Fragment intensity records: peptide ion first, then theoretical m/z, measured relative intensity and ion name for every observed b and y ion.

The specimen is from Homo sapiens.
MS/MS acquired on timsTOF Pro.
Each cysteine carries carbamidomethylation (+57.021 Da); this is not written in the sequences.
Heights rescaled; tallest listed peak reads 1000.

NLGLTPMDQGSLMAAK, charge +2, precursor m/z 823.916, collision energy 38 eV
{228.134, 540} <b(2)>
{285.156, 698} <b(3)>
{398.240, 738} <b(4)>
{499.287, 1000} <b(5)>
{596.340, 532} <b(6)>
{677.365, 833} <y(7)>
{727.381, 643} <b(7)>
{805.424, 516} <y(8)>
{920.451, 428} <y(9)>
{1051.491, 587} <y(10)>
{1148.544, 754} <y(11)>
{1249.592, 690} <y(12)>
{1419.697, 357} <y(14)>

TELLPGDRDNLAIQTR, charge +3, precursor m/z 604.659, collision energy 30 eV
{231.098, 555} <b(2)>
{344.182, 772} <b(3)>
{404.225, 500} <y(3)>
{457.266, 322} <b(4)>
{517.309, 188} <y(4)>
{543.804, 376} <y(9)++>
{588.346, 376} <y(5)>
{629.829, 515} <y(11)++>
{678.355, 560} <y(12)++>
{701.430, 376} <y(6)>
{704.875, 470} <b(13)++>
{734.897, 1000} <y(13)++>
{791.439, 668} <y(14)++>
{815.473, 480} <y(7)>
{930.500, 262} <y(8)>
{1111.538, 292} <b(10)>

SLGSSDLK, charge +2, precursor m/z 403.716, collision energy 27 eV
{260.197, 288} <y(2)>
{345.177, 318} <b(4)>
{375.224, 196} <y(3)>
{432.209, 436} <b(5)>
{462.256, 475} <y(4)>
{549.288, 225} <y(5)>
{606.309, 1000} <y(6)>
{719.393, 285} <y(7)>

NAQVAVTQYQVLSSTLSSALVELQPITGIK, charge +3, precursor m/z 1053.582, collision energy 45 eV
{314.146, 757} <b(3)>
{413.214, 507} <b(4)>
{418.266, 277} <y(4)>
{484.251, 595} <b(5)>
{583.320, 703} <b(6)>
{628.403, 750} <y(6)>
{684.367, 1000} <b(7)>
{756.461, 446} <y(7)>
{812.426, 480} <b(8)>
{869.545, 182} <y(8)>
{975.489, 595} <b(9)>
{998.588, 291} <y(9)>
{1097.656, 149} <y(10)>
{1103.548, 203} <b(10)>
{1174.160, 838} <y(22)++>
{1202.616, 176} <b(11)>
{1210.741, 595} <y(11)>
{1455.842, 372} <y(14)>

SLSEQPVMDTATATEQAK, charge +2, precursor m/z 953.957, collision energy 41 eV
{417.198, 691} <b(4)>
{545.257, 670} <b(5)>
{576.299, 617} <y(5)>
{642.309, 606} <b(6)>
{647.336, 1000} <y(6)>
{741.378, 638} <b(7)>
{819.421, 489} <y(8)>
{920.468, 394} <y(9)>
{1035.495, 1000} <y(10)>
{1088.493, 383} <b(10)>
{1166.536, 638} <y(11)>

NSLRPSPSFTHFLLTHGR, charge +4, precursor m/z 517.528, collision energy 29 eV
{470.247, 396} <y(4)>
{490.775, 512} <y(8)++>
{541.299, 844} <y(9)++>
{583.331, 1000} <y(5)>
{655.352, 216} <b(6)>
{658.349, 372} <y(11)++>
{696.415, 280} <y(6)>
{750.391, 420} <y(13)++>
{752.405, 272} <b(7)>
{843.484, 200} <y(7)>
{1315.691, 296} <y(11)>

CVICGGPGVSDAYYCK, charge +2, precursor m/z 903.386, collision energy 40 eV
{260.106, 579} <b(2)>
{373.190, 834} <b(3)>
{470.207, 379} <y(3)>
{533.221, 662} <b(4)>
{633.270, 717} <y(4)>
{647.264, 634} <b(6)>
{704.307, 255} <y(5)>
{801.338, 559} <b(8)>
{819.334, 1000} <y(6)>
{900.407, 655} <b(9)>
{906.366, 648} <y(7)>
{1062.456, 359} <y(9)>
{1159.509, 435} <y(10)>
{1173.503, 524} <b(12)>
{1216.530, 159} <y(11)>
{1273.552, 290} <y(12)>
{1336.566, 69} <b(13)>
{1433.582, 379} <y(13)>
{1546.667, 69} <y(14)>

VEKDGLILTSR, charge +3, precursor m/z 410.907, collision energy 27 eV
{363.199, 697} <y(3)>
{476.283, 1000} <y(4)>
{529.262, 559} <b(5)>
{589.367, 973} <y(5)>
{642.346, 503} <b(6)>
{755.430, 352} <b(7)>
{759.472, 276} <y(7)>
{868.514, 510} <b(8)>
{874.499, 517} <y(8)>

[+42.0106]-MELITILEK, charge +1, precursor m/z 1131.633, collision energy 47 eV
{416.185, 1000} <b(3)>
{502.324, 864} <y(4)>
{529.269, 488} <b(4)>
{603.371, 160} <y(5)>
{716.455, 288} <y(6)>
{743.401, 648} <b(6)>
{856.485, 576} <b(7)>
{985.527, 176} <b(8)>

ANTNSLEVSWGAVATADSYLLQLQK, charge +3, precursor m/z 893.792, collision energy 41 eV
{275.171, 680} <y(2)>
{516.314, 1000} <y(4)>
{601.294, 313} <b(6)>
{629.398, 517} <y(5)>
{730.337, 340} <b(7)>
{742.482, 469} <y(6)>
{829.405, 612} <b(8)>
{905.545, 340} <y(7)>
{916.437, 735} <b(9)>
{992.578, 286} <y(8)>
{1102.516, 170} <b(10)>
{1107.604, 265} <y(9)>
{1159.538, 340} <b(11)>
{1178.642, 401} <y(10)>
{1230.575, 524} <b(12)>
{1279.689, 449} <y(11)>
{1350.726, 204} <y(12)>
{1449.795, 224} <y(13)>